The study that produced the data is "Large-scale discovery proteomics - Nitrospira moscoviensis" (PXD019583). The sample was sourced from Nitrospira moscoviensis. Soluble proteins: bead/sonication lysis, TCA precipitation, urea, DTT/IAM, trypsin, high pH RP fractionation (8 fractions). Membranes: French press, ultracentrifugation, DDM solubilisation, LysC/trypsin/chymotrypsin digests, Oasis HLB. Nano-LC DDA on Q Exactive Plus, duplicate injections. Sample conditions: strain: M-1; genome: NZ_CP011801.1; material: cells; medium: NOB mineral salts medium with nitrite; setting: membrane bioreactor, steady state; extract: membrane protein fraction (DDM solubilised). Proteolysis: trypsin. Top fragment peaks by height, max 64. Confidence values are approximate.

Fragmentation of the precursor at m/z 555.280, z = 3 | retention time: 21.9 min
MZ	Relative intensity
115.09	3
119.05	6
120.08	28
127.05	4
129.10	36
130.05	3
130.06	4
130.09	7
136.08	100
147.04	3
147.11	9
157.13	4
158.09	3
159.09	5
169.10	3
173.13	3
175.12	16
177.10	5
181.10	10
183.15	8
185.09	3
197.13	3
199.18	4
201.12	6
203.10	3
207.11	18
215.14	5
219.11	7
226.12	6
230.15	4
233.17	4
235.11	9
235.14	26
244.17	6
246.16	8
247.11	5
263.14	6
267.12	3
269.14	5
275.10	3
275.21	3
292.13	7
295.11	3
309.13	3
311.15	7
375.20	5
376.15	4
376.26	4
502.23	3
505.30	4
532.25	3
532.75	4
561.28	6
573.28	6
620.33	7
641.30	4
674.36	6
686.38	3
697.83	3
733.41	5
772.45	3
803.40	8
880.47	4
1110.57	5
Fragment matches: 147.11 y1 | 275.21 y2 | 376.26 y3 | 505.30 y4 | 620.33 y5 | 733.41 y6 | 880.47 y7 | 1110.57 y9 | 263.14 b2 | 129.10 y1-H2O | 130.09 y1-NH3 | 235.14 a2 | 230.15 int TK | 292.13 int YQ | 120.08 immonium F | 136.08 immonium Y
Ranked matches:
1) YVYQTEFLDETKK (confidence 0.99)
Modified residues: none | Formula: C77H114N16O25 | Matched intensity: 51% | From protein: Putative Transposon Tn7 transposition protein TnsB (NITMOv2_0119, A0A0K2GJK8) | Location: 252-264 | Taxon: Nitrospira moscoviensis | Residues whose order the peaks leave open: Y1-V2, Y3-Q4, T5-E6